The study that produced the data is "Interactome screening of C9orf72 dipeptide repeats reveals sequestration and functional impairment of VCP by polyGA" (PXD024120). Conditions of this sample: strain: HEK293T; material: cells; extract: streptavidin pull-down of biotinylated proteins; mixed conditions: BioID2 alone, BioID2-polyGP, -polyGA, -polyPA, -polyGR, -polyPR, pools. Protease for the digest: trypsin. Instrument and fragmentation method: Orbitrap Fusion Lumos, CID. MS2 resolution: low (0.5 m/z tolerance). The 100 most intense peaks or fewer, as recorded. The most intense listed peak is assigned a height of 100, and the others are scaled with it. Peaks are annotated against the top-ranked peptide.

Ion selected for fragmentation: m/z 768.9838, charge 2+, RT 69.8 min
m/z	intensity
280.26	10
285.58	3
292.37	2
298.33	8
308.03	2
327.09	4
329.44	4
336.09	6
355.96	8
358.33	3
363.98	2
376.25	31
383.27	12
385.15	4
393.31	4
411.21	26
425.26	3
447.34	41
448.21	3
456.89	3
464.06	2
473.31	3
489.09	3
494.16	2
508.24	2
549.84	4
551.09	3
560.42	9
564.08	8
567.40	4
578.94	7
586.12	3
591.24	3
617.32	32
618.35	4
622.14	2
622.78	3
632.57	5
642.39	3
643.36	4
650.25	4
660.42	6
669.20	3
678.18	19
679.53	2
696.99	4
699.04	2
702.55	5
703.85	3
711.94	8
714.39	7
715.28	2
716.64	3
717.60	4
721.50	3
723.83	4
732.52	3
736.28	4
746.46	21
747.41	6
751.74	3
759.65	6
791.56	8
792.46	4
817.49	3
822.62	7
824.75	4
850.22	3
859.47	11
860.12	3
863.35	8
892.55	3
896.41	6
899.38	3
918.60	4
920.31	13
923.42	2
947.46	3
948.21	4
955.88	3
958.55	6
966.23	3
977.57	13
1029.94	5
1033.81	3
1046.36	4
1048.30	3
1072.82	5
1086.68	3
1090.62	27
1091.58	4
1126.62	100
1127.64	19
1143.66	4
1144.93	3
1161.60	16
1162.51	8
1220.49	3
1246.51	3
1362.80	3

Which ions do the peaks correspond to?
376.25 (y(1)+ +K[+229.1629]), 447.34 (y(2)+ +A), 560.42 (y(3)+ +L), 617.32 (y(4)+ +G), 746.46 (y(5)+ +E), 859.47 (y(6)+ +L), 958.55 (y(7)+ +V), 1126.62 (y(9)+ +PA), 411.21 (b(4)+), 508.24 (b(5)+ +P), 678.18 (b(7)+ +AV), 791.56 (b(8)+ +L), 920.31 (b(9)+ +E), 977.57 (b(10)+ +G), 1090.62 (b(11)+ +L), 1161.60 (b(12)+ +A), 280.26 (b(3)-H2O+), 393.31 (b(4)-H2O+), 660.42 (b(7)-H2O+), 1143.66 (b(12)-H2O+), 383.27 (a(4)+), 448.21 (y(2)+ iso1), 618.35 (y(4)+ iso1), 747.41 (y(5)+ iso1), 792.46 (b(8)+ iso1), 1091.58 (b(11)+ iso1), 1127.64 (y(9)+ iso1), 1162.51 (b(12)+ iso1)

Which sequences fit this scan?
SPLLPAVLEGLAK[+229.1629]
Probability correct: 0.99
Could also be: none in contention

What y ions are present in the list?
y1, y2, y3, y4, y5, y6, y7 and y9.

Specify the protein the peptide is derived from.
Nucleolar complex protein 3 homolog (NOC3L, Q8WTT2), residues 512 to 524.

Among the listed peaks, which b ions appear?
b4, b5, b7, b8, b9, b10, b11 and b12.